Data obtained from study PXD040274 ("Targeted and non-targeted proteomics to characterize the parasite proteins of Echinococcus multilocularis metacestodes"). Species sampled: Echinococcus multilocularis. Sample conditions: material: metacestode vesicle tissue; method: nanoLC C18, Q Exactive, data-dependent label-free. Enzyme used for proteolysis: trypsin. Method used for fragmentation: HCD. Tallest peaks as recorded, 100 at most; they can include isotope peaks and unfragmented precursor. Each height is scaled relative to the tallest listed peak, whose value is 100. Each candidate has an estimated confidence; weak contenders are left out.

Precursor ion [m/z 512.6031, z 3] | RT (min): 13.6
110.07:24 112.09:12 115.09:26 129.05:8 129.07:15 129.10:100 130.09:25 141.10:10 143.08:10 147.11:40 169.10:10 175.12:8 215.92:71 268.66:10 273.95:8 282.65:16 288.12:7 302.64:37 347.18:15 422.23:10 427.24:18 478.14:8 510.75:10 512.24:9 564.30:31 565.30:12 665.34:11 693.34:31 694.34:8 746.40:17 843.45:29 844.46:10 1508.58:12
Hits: {"AAQRHEPTEQQLK": "99%"}
Calculated mass: 1534.7852 Da; Error: +1.5 ppm; Explained intensity: 67%; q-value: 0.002; Source protein: Annexin (EmuJ_000041200, A0A087VWP5); Measured neutral mass: 1534.787 Da; Residues whose order the peaks leave open: Q3-R4, T8-E9, Q10-L12
Fragment ions: 129.10 is y1-18, 147.11 is y1, 693.34 is b6, 564.30 is b5, 843.45 is y7, 115.09 is a2, 130.09 is y1-17, 110.07 is H immonium, 427.24 is b4, 746.40 is y6, 282.65 is b5^2, 347.18 is b6^2, 565.30 is b5+i, 112.09 is R-17 immonium, 665.34 is a6, 510.75 is b9^2, 422.23 is y7^2, 143.08 is b2, 694.34 is b6+i